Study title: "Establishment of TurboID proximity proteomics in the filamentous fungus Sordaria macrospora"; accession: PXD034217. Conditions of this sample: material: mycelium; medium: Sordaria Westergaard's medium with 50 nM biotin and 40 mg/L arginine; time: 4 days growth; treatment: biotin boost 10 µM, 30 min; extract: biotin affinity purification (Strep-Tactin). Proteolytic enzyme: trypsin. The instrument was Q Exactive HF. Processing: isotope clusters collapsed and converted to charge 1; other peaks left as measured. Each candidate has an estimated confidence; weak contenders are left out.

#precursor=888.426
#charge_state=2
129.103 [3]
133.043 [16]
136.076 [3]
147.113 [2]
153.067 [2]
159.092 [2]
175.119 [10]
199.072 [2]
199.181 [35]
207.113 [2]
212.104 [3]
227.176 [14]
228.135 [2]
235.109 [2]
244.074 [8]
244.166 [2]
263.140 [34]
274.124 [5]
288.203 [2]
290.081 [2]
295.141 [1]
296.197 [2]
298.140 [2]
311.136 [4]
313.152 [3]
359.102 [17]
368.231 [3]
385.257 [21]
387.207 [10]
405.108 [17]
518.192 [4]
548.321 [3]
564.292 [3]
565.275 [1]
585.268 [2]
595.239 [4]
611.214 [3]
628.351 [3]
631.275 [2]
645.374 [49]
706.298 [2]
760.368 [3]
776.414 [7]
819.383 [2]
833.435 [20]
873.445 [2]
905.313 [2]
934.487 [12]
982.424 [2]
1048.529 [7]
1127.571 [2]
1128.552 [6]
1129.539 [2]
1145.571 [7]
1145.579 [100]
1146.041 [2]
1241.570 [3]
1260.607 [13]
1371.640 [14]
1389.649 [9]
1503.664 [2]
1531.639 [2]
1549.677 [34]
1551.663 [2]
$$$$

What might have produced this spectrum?
IIC[Carbamidomethyl]T[Formyl]DPNTGMPYPLR
ID confidence: 90%

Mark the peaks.
175.119 (y1), 288.203 (y2), 385.257 (y3), 548.321 (y4), 645.374 (y5), 776.414 (y6), 833.435 (y7), 934.487 (y8), 1048.529 (y9), 1145.579 (y10), 1260.607 (y11), 1389.649 (y12), 1549.677 (y13), 227.176 (b2), 387.207 (b3), 631.275 (b5), 368.231 (y3-NH3), 628.351 (y5-NH3), 1127.571 (y10-H2O), 1128.552 (y10-NH3), 564.292 (y10-H2O 2+), 1371.640 (y12-H2O), 982.424 (b9-H2O), 199.181 (a2), 212.104 (int(PN)), 274.124 (int(IC[Carbamidomethyl])), 290.081 (int(C[Carbamidomethyl]T[Formyl])), 295.141 (int(PNT-H2O)), 313.152 (int(PNT)), 405.108 (int(C[Carbamidomethyl]T[Formyl]D)), 518.192 (int(IC[Carbamidomethyl]T[Formyl]D)), 133.043 (Imm-C(cam)), 136.076 (Imm-Y)

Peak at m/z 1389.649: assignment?
The peak at m/z 1389.649 is assigned to y12, which represents the last 12 residues (TDPNTGMPYPLR), charge 1+.

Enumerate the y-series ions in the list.
y1, y2, y3, y4, y5, y6, y7, y8, y9, y10, y11, y12 and y13.